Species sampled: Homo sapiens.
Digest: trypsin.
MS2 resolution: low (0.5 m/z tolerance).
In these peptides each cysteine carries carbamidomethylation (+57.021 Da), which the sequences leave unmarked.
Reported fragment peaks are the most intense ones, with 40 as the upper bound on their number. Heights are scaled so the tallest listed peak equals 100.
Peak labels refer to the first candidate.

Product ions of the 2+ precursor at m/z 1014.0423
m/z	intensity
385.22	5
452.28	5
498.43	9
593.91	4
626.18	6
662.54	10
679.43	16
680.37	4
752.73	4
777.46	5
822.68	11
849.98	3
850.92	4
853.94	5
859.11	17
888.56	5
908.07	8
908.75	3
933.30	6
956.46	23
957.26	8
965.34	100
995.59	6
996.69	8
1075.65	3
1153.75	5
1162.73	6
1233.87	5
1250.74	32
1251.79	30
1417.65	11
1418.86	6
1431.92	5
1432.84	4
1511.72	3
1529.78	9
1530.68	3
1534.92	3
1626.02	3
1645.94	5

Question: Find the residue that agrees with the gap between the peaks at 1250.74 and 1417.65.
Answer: They sit 166.91 apart, and that matches serine (S) with phosphorylation (residue mass 167.00).

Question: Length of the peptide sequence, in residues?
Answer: It has 18 residues.

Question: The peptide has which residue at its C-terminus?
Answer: Arginine, R.

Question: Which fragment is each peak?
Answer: 385.22 y3; 498.43 y4; 679.43 b7-H3PO4; 680.37 b7-H3PO4 isotope; 777.46 b7; 822.68 y7; 859.11 y16-H3PO4++; 908.07 y16++; 965.34 precursor-H3PO4++; 1153.75 y10; 1233.87 y11-NH3; 1250.74 y11; 1251.79 y11 isotope; 1417.65 y12; 1431.92 b14-H3PO4; 1511.72 b14-H2O; 1529.78 b14; 1626.02 b15-NH3

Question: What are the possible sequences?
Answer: LVGLNLS[Phospho]PPM[Oxidation]SPVQLPLR
Reliability: 95%
Other contenders: none in contention

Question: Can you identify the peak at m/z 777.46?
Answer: The ion b7 gives the peak at m/z 777.46; it corresponds to the first 7 residues (LVGLNLS), charge 1+.

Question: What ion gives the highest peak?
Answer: m/z: 965.34 | Ion: precursor-H3PO4++ | Description: the whole peptide after loss of phosphoric acid

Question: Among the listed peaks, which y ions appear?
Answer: y3, y4, y7, y10, y11, y12 and y16.